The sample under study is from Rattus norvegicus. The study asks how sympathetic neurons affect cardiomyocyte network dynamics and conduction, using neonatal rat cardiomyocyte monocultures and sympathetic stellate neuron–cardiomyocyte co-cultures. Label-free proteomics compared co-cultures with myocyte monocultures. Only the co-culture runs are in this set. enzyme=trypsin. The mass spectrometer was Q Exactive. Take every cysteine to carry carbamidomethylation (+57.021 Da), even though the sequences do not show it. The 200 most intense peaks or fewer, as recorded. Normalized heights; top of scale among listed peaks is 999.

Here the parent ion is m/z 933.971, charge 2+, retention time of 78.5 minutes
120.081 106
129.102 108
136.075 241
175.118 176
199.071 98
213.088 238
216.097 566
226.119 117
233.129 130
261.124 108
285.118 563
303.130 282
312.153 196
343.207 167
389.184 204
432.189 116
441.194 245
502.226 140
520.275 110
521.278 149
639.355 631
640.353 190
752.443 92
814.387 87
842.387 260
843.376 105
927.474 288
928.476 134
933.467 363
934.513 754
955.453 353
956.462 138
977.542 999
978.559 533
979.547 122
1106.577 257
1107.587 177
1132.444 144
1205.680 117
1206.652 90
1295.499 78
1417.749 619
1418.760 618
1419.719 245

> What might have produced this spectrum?
SQSFPDVEPQLPQAPAR
Conf.: 99%

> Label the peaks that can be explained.
Imm-F at 120.081; y1 at 175.118; b2-NH3 at 199.071; int. PD at 213.088; b2 at 216.097; int. PQ at 226.119; b3-H2O at 285.118; b3 at 303.130; int. PDV at 312.153; y3 at 343.207; b4-H2O at 432.189; int. PDVE at 441.194; y6 at 639.355; y6 isotope at 640.353; y7 at 752.443; y9 at 977.542; y10 at 1106.577; y10 isotope at 1107.587; y11 at 1205.680; y13 at 1417.749; y13 isotope at 1418.760

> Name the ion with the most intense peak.
That's y9 at m/z 977.542, in other words the last 9 residues (PQLPQAPAR), charge 1+.